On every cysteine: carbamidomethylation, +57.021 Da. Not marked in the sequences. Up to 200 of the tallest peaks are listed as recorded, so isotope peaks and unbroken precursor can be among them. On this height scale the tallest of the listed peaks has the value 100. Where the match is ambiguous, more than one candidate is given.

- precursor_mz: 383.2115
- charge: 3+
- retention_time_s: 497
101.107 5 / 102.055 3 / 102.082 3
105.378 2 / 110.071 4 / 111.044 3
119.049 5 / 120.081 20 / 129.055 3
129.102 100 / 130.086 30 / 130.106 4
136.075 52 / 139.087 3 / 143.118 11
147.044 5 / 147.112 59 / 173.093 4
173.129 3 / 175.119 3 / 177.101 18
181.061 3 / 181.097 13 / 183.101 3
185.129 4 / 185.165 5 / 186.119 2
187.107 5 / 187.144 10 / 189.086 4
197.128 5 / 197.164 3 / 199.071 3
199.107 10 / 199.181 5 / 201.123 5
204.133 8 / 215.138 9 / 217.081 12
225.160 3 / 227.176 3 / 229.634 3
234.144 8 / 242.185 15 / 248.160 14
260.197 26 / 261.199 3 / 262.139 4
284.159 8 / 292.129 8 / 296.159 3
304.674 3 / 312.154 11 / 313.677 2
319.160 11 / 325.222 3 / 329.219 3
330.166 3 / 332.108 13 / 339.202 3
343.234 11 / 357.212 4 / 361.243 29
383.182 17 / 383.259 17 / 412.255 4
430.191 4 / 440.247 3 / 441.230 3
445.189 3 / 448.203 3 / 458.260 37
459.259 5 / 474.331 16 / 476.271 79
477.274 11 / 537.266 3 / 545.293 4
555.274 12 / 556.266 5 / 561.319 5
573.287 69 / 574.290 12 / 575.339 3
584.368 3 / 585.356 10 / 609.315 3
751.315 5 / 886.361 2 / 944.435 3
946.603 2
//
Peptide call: KLTDDVDTLK
Confidence: very high, 99%
Formula: C49H86N12O19; Monoisotopic mass: 1146.6132 Da; Precursor error: -0.5 ppm; Explained intensity: 61%; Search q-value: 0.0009; Protein: Myosin-2 heavy chain (mhcA, P08799); Precursor neutral mass: 1146.613 Da; Residues whose order the peaks leave open: K1-L2
Peak assignments: {"147.112": "y1 +K", "260.197": "y2 +L", "361.243": "y3 +T", "476.271": "y4 +D", "575.339": "y5 +V", "242.185": "b2 +KL", "343.234": "b3 +T", "458.260": "b4 +D", "229.634": "b4²⁺", "573.287": "b5 +D", "129.102": "y1-H2O", "130.086": "y1-NH3", "225.160": "b2-NH3", "325.222": "b3-H2O", "440.247": "b4-H2O", "441.230": "b4-NH3", "555.274": "b5-H2O", "556.266": "b5-NH3", "101.107": "a1", "545.293": "a5", "187.144": "int(LT-CO)", "189.086": "int(TD-CO)", "197.128": "int(LT-H2O)", "199.071": "int(TD-H2O)", "215.138": "int(LT)", "217.081": "int(TD)", "312.154": "int(LTD-H2O)", "330.166": "int(LTD)", "332.108": "int(TDD)", "445.189": "int(LTDD)", "130.106": "y1-H2O isotope", "261.199": "y2 isotope", "477.274": "y4 isotope", "574.290": "b5 isotope"}

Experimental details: Species listed for the study: Dictyostelium discoideum and Salmonella enterica subsp. enterica serovar Typhimurium str. 14028S. Sample details: fraction: gel slice 2. Digested with trypsin. MS instrument: Q Exactive | fragmentation: HCD.